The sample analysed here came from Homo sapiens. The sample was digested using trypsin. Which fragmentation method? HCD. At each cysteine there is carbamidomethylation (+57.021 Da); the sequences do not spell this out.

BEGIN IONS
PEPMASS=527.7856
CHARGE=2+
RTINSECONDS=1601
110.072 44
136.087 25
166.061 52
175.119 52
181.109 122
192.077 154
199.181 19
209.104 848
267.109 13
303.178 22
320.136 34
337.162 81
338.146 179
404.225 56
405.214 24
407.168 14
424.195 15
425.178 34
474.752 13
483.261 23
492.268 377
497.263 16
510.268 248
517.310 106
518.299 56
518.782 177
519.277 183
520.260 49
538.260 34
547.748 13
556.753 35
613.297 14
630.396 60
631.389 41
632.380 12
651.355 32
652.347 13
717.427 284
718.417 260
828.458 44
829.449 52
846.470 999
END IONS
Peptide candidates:
* AHQ[Deamidated]SILTQR 99%
Modifications: deamidation on Q3
Chemical formula: C44H75N15O15
Monoisotopic mass: 1053.5567 Da
Precursor error: -0.1 ppm
Backbone bonds with an ion: 8 of 8
Species: Homo sapiens
Precursor neutral mass: 1053.557 Da
Ions assigned:
175.119  y1
303.178  y2
404.225  y3
517.310  y4
630.396  y5
717.427  y6
846.470  y7
492.268  y8²⁺
209.104  b2
338.146  b3
425.178  b4
538.260  b5
828.458  y7-H2O
829.449  y7-NH3
483.261  y8-H2O²⁺
320.136  b3-H2O
407.168  b4-H2O
181.109  a2
510.268  a5
518.782  prec-H2O²⁺
519.277  prec-NH3²⁺
267.109  internal-HQ[Deamidated]
110.072  immonium H